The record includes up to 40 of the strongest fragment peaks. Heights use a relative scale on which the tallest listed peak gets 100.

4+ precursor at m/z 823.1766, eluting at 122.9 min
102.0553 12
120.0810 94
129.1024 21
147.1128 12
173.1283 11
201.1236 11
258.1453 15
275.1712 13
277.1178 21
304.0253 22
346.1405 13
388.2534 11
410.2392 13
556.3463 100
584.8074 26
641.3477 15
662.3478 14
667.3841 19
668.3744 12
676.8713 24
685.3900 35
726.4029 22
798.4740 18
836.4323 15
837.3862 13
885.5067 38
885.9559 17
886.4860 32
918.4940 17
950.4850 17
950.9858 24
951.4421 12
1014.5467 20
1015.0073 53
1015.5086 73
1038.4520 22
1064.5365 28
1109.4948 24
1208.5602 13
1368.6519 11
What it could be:
1. KNHFEILSQALAVANQAFVVASNSANDTMAK (prob. 0.90)
Mods: none; Calculated monoisotopic mass: 3288.6561 Da; Share of listed intensity explained: 35%; Bond coverage: 10 of 30
What each peak is: 120.0810: imm. F | 584.8074: b10^2 | 1109.4948: y11 | 676.8713: b12^2 | 1038.4520: y10 | 726.4029: b13^2 | 129.1024: y1-H2O | 918.4940: b17^2 | 258.1453: int. VAS | 641.3477: b11^2 | 837.3862: y8 | 1208.5602: y12 | 102.0553: imm. E | 147.1128: y1 | 201.1236: y2-NH3
Apparently also in the isolation window: LKEQYPSQTLFHQAVEEVFESLEPALQK, 4+, precursor 822.93. Ions: 275.1712: y2 | 388.2534: y3 | 556.3463: y5 | 662.3478: b5 | 685.3900: y6 | 798.4740: y7 | 885.5067: y8 | 1014.5467: y9

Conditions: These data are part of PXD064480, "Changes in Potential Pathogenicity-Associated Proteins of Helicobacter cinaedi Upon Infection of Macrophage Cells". Species sampled: Helicobacter cinaedi CCUG 18818 = ATCC BAA-847. Experimental condition: strain: ATCC BAA-847. The digesting enzyme was trypsin. The instrument used was Q Exactive HF.